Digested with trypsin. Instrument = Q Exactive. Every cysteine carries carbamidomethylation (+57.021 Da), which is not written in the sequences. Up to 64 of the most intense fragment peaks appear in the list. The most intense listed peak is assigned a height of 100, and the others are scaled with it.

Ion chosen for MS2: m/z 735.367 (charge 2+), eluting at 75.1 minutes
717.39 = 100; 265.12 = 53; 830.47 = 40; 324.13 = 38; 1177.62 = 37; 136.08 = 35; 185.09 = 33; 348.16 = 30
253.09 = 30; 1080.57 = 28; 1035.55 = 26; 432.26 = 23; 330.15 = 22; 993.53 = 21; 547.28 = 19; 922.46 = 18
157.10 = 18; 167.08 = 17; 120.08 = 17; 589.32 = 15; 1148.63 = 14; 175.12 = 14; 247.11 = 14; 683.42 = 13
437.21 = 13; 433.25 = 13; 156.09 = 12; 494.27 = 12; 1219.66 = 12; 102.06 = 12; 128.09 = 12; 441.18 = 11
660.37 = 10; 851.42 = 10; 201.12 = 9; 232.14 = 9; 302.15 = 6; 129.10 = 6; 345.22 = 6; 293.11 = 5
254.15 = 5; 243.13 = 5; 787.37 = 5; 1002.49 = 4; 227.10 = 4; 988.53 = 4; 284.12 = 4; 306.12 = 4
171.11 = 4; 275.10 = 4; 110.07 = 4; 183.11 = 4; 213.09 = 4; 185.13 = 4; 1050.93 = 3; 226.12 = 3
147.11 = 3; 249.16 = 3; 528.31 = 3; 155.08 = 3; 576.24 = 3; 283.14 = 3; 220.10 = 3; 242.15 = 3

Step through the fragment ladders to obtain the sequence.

In neutral form, the 2+ precursor at m/z 735.367 has a mass of 1468.719 Da.

The y-ion series, read from the C-terminus, with a start of 19.018 (water plus a proton):
y1 175.12: +156.10 = R
y2 232.14: +57.02 = G
y3 345.22: +113.08 = L/I
y4 432.26: +87.04 = S
y5 547.28: +115.02 = D
y6 660.37: +113.09 = L/I
y7 717.39: +57.02 = G
y8 830.47: +113.08 = L/I
y9 993.53: +163.06 = Y
y10 1080.57: +87.04 = S
y11 1177.62: +97.05 = P
End of the y ladder to MH+: 292.11 = a gap that fits E + Y (order open)

Result: <gap 292.11>PSYLGLDSLGR, incomplete where a mass is shown. I and L are not distinguished.

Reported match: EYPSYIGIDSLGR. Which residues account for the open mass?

EY accounts for the 292.11 gap (calc. 292.106).
The peptide's calculated mass is 1468.720 Da.

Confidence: secure
Matched peaks:
a1	102.06
imm Y	136.08
PS-CO internal	157.10
PS-H2O internal	167.08
IG internal	171.11
y1	175.12
SL-H2O internal	183.11
PS internal	185.09
SL internal	201.12
y2	232.14
a2	265.12
b2-H2O	275.10
b2	293.11
YPS-H2O internal	330.15
y3	345.22
YPS internal	348.16
y4	432.26
y5	547.28
y11++	589.32
y6	660.37
y7	717.39
y8	830.47
y9	993.53
y10	1080.57
y11	1177.62